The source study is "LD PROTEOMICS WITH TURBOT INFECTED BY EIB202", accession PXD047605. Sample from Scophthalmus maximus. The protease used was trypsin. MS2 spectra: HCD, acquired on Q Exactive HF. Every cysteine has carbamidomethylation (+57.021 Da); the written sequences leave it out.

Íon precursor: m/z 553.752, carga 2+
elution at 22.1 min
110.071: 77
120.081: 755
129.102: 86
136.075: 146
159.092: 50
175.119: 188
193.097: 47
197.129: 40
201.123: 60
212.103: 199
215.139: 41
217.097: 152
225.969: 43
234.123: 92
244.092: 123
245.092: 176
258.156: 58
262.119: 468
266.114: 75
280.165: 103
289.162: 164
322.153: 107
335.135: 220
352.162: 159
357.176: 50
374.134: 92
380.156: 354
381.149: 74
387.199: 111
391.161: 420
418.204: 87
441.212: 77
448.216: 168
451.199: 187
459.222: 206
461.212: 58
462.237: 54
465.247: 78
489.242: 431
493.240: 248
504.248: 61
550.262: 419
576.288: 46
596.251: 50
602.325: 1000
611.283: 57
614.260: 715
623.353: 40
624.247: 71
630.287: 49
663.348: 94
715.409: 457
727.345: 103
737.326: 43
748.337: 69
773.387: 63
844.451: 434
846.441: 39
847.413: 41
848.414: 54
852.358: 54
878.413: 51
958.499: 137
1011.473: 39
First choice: [-17.0265]-QGPNIYEM[+15.9949]R
How sure: 99%
Elemental formula: C47H71N13O16S
Calculated mass: 1105.4862 Da
Intensity explained: 30%
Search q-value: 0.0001
Order taken from the database: Q1-P3
Peaks accounted for: 136.08 [imm. Y], 175.12 [y1], 258.16 [y2-CH4SO], 266.11 [b3], 322.15 [y2], 352.16 [a4], 380.16 [b4], 387.20 [y3-CH4SO], 451.20 [y3], 461.21 [y7-NH3^2+], 465.25 [a5], 493.24 [b5], 550.26 [y4-CH4SO], 596.25 [y4-H2O], 614.26 [y4], 663.35 [y5-CH4SO], 727.35 [y5]
Another precursor seems to contribute: FNEILAENR (2+, m/z 553.29): 262.12 [b2], 289.16 [y2], 391.16 [b3], 418.20 [y3], 489.24 [y4], 504.25 [b4], 602.33 [y5], 715.41 [y6], 844.45 [y7], 958.50 [y8]